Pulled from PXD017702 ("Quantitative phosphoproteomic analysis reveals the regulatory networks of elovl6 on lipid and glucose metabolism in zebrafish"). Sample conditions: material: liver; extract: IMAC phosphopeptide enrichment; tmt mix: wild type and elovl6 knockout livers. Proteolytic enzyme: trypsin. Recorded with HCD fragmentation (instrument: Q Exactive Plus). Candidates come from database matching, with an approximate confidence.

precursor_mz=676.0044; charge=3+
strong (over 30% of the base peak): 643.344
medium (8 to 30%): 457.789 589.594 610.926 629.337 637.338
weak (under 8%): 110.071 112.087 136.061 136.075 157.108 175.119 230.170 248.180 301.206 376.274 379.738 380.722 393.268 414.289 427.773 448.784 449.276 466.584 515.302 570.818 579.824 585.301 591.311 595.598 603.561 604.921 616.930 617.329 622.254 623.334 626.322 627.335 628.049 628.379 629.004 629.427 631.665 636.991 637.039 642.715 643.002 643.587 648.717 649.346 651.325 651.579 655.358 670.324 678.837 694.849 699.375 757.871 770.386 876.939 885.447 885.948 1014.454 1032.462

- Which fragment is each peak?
  175.119 = y(1) +R | 629.427 = y(3) +PK[TMT6plex] | 393.268 = y(4)^2+ +R | 457.789 = y(5)^2+ +E | 515.302 = y(6)^2+ +D | 579.824 = y(7)^2+ +E | 637.338 = y(8)^2+ +D | 694.849 = y(9)^2+ +D | 301.206 = b(1) +[TMT6plex]-A | 414.289 = b(2) +L | 157.108 = y(1)-H2O | 448.784 = y(5)-H2O^2+ | 449.276 = y(5)-NH3^2+ | 570.818 = y(7)-H2O^2+ | 757.871 = y(11)-H3PO4^2+ | 655.358 = b(5)-H3PO4 | 770.386 = b(6)-H3PO4 | 1014.454 = b(8)-H3PO4 | 643.344 = parent-H3PO4^3+ | 670.324 = parent-NH3^3+ | 112.087 = R-NH3 immonium | 230.170 = cleaved tag

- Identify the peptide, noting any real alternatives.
  [TMT6plex]-ALGS[Phospho]DDEDERPK[TMT6plex]R 0.99

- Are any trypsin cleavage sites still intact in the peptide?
  n = 1; after K12.

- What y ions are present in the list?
  y1, y3, y4, y5, y6, y7, y8 and y9.